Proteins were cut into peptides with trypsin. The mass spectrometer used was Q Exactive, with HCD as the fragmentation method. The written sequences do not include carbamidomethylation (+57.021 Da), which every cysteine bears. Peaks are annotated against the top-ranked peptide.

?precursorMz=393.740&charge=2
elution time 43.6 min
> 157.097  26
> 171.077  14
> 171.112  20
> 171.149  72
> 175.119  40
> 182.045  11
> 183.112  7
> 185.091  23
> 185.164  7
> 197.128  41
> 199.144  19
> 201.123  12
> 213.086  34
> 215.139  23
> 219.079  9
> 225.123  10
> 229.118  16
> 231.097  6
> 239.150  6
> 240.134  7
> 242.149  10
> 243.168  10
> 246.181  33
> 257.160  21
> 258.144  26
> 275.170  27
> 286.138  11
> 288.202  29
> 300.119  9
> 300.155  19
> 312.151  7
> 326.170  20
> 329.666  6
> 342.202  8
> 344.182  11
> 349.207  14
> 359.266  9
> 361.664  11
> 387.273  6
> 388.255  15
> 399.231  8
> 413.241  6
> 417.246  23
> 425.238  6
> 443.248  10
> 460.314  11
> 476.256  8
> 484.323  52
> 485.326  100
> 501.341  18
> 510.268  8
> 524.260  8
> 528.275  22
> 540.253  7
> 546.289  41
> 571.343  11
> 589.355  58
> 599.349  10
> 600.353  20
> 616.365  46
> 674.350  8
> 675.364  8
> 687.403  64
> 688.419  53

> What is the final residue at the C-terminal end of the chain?
K, that is, lysine.

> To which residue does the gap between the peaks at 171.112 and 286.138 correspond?
The observed gap, 115.026, agrees with the residue mass of aspartate (D), 115.027.

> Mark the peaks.
275.170,y2
388.255,y3
501.341,y4
616.365,y5
687.403,y6
171.112,b2
286.138,b3
257.160,y2-H2O
258.144,a3

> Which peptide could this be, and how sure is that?
VADLIQK
Est. probability: 0.98

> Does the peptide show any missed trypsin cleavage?
No site was missed.

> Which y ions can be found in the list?
y2, y3, y4, y5 and y6.